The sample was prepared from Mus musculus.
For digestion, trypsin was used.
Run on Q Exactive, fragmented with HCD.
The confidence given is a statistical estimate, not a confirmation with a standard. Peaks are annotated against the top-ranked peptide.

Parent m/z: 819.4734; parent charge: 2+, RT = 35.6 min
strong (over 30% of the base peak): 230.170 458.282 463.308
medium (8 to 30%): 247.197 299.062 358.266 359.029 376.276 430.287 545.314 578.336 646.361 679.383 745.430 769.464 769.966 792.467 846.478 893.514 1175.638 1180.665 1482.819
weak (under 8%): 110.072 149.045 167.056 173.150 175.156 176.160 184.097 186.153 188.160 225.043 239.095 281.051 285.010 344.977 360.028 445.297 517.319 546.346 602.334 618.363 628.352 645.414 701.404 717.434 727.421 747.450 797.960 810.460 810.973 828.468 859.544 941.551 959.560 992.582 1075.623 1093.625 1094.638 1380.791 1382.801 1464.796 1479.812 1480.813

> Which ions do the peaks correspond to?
{"230.170": "whole tag", "358.266": "y1-H2O", "376.276": "y1", "430.287": "a1", "445.297": "y2-H2O", "458.282": "b1", "463.308": "y2", "517.319": "a2", "545.314": "b2", "578.336": "y3", "618.363": "a3", "628.352": "b3-H2O", "646.361": "b3", "679.383": "y4", "717.434": "a4", "727.421": "b4-H2O", "745.430": "b4", "792.467": "y5", "810.460": "precursor-H2O++", "828.468": "b5-H2O", "846.478": "b5", "893.514": "y6", "941.551": "b6-H2O", "959.560": "b6", "992.582": "y7", "1075.623": "y8-H2O", "1093.625": "y8", "1175.638": "b8", "1180.665": "y9"}

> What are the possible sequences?
  [TMT6plex]-K[Succinyl]STVTITDSK[TMT6plex] (90%)